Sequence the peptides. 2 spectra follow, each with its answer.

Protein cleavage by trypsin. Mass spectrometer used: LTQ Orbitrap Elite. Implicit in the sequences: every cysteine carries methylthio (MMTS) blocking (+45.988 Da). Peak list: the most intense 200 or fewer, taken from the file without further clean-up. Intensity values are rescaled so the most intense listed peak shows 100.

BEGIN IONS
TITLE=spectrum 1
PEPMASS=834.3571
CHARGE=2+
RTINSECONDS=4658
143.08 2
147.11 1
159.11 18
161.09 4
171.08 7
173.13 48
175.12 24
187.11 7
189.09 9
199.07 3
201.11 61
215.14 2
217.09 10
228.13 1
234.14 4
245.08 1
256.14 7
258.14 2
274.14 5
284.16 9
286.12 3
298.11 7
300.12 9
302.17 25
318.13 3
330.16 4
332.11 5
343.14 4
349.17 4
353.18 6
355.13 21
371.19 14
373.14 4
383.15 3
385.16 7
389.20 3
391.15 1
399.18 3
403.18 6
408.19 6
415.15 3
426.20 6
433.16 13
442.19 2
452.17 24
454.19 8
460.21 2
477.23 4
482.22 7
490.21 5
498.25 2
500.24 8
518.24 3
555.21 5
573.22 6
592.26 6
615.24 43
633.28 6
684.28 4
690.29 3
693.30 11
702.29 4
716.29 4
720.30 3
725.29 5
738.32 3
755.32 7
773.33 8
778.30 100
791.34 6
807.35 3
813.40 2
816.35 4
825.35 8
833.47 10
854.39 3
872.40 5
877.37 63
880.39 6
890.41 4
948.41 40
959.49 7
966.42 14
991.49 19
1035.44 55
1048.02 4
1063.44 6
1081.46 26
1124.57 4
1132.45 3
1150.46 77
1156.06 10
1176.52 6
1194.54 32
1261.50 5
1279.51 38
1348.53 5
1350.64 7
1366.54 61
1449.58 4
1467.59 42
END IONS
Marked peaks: 778.30: y6; 1150.46: y10; 877.37: y7; 1366.54: y12; 1035.44: y9; 173.13: a2; 615.24: y5; 1467.59: y13; 948.41: y8; 1279.51: y11; 302.17: b3; 175.12: y1; 452.17: y4; 371.19: b4-H2O; 433.16: TSED internal; 300.12: TSE-H2O internal; 189.09: TS internal; 284.16: b3-H2O; 825.35: prec-H2O 2+; 773.33: b8-H2O; 500.24: b5-H2O; 171.08: TS-H2O internal; 426.20: VYY internal; 791.34: b8; 633.28: b6; 1348.53: y12-H2O; 332.11: SED internal; 1261.50: y11-H2O; 725.29: y13-H2O 2+; 872.40: b9-H2O; 702.29: b7-H2O; 1449.58: y13-H2O; 890.41: b9; 161.09: TS-CO internal; 318.13: TSE internal; 1132.45: y10-H2O; 518.24: b5; 720.30: b7; 389.20: b4; 258.14: SAV internal; 215.14: LT internal; 245.08: ED internal
Possible peptides:
- SLTSEDSAVYYCAGR, probability 99%
Chemical formula: C69H106N18O26S2
Precursor mass error: +1.8 ppm
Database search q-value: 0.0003

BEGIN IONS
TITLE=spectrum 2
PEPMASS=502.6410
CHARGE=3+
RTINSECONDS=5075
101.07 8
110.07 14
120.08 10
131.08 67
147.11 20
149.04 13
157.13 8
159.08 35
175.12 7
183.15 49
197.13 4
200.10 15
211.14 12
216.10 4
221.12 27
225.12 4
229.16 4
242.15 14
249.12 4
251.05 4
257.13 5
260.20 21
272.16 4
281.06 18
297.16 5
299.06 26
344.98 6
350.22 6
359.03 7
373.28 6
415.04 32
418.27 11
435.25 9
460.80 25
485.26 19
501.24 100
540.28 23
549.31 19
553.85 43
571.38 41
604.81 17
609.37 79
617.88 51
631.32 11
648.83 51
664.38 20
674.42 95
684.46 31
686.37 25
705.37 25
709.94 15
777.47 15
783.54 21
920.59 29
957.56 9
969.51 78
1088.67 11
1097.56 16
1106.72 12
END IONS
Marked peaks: 674.42: y12 2+; 609.37: y11-NH3 2+; 131.08: a2; 617.88: y11 2+; 183.15: IP-CO internal; 553.85: y10 2+; 571.38: y5; 159.08: b2; 684.46: y6; 920.59: y8; 460.80: y8 2+; 705.37: b7-H2O; 260.20: y2; 783.54: y7; 147.11: y1; 709.94: y13 2+; 242.15: IQ internal; 110.07: imm(H); 211.14: IP internal; 101.07: imm(Q); 373.28: y3; 350.22: HVI internal; 216.10: QS internal; 229.16: y4-NH3 2+; 272.16: b3
Possible peptides:
- SAIQSVHVIPTILK, probability 99%
Chemical formula: C69H120N18O19
Precursor mass error: +2.3 ppm
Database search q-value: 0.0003